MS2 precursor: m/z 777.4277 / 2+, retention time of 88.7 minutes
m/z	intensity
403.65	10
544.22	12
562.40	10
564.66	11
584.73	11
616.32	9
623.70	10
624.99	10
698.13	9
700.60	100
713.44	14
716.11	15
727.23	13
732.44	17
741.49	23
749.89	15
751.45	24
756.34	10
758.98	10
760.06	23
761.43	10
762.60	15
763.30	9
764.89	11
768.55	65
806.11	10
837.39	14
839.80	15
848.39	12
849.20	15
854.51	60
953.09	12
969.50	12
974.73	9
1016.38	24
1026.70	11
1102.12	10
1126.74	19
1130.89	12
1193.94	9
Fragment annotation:
  700.60 y6+
  1126.74 y10+
  713.44 y12++ +LW
  854.51 b7+
  768.55 precursor-H2O++
Assignment: QLWIELAPLSMPR, 0.90
Mods: none
Chemical formula: C72H116N18O18S
Calculated monoisotopic mass: 1552.8436 Da
Precursor error: -1.8 ppm
Intensity explained: 36%
From protein: Gigaxonin (GAN, Q9H2C0)
Species: Homo sapiens
Residues whose order the peaks leave open: L2-W3, I4-A7, P8-R13

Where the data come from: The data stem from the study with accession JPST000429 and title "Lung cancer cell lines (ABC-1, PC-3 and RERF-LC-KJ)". The origin of the sample is Homo sapiens. Sample details: strain: PC-3; material: cells; health: lung adenocarcinoma. The protein sample was treated with trypsin for digestion. Fragmentation: CID; instrument: LTQ Orbitrap. Fragment tolerance: 0.5 m/z.